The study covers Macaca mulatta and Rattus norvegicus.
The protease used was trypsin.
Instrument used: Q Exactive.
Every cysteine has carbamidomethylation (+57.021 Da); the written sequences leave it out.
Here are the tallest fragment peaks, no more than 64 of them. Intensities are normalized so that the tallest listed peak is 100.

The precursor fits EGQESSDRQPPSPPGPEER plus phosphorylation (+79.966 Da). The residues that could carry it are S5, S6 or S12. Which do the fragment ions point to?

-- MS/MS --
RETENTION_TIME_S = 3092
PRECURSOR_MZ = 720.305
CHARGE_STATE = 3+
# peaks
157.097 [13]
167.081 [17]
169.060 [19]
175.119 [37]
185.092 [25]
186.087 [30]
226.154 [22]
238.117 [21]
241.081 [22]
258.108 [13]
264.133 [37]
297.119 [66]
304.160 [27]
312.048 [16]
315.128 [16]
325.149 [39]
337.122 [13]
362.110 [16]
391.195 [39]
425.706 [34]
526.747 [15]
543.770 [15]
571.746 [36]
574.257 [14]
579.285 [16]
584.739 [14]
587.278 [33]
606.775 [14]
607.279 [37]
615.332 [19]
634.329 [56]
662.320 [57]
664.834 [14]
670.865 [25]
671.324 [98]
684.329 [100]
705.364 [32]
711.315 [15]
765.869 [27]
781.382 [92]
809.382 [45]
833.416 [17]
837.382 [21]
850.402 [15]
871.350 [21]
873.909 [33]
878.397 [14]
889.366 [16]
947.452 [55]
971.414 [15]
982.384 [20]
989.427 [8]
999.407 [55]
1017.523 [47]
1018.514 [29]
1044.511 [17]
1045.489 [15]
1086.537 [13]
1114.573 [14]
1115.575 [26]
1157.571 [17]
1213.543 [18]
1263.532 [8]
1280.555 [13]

It is S12, and not S6, that fits y10^2+ at 571.746 and b8 at 889.366. Ion evidence (y10^2+ at 571.746 and b8 at 889.366) fits S12, not S5. Modification site S12, peptide EGQESSDRQPPS[Phospho]PPGPEER.

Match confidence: 99%
Annotated peaks: 175.119 [y1] | 304.160 [y2] | 587.278 [y5] | 684.329 [y6] | 781.382 [y7] | 391.195 [y7^2+] | 571.746 [y10^2+] | 315.128 [b3] | 889.366 [b8] | 850.402 [y8-98] | 425.706 [y8-98^2+] | 947.452 [y9-98] | 1044.511 [y10-98] | 664.834 [y12-98^2+] | 765.869 [y14-98^2+] | 809.382 [y15-98^2+] | 873.909 [y16-98^2+] | 169.060 [b2-18] | 297.119 [b3-18] | 871.350 [b8-18] | 999.407 [b9-18] | 1280.555 [b12-98] | 186.087 [int(GQ)] | 258.108 [int(QE)] | 362.110 [int(PPS[Phospho])]